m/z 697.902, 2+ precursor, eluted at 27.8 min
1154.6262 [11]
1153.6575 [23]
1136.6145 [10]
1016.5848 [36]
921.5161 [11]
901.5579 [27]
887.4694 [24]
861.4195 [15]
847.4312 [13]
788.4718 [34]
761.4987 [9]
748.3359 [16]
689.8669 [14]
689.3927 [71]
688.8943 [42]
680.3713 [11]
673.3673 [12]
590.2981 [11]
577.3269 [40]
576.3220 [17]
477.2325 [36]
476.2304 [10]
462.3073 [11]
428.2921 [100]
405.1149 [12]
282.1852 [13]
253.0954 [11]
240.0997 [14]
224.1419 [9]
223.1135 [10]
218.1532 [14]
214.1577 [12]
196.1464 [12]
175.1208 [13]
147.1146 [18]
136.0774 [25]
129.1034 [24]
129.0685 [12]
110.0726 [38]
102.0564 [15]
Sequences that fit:
1) QIHDLVLVGGSTR (low, 50%)
2) QIHDIVLVGGSTR (low, 50%)
The I/L forms fit the peaks equally well.
Peaks accounted for (first sequence): imm H (110.07); y1 (175.12); a2 (214.16); b2-H2O (224.14); int(HD) (253.10); b4-H2O (476.23); y6 (576.32); y11^2 (577.33); b5-NH3 (590.30); prec-H2O^2 (688.89); y8 (788.47); y9 (901.56); y10 (1016.58); y11-NH3 (1136.61)

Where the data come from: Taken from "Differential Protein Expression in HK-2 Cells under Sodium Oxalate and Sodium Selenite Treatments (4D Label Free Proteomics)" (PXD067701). The sample was sourced from Homo sapiens. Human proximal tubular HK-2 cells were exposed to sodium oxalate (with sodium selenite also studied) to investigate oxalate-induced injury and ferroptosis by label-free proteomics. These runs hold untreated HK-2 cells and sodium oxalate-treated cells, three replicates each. Experimental condition: strain: HK-2; material: cells. Digested with trypsin. Fragmentation by HCD; spectra measured on Q Exactive.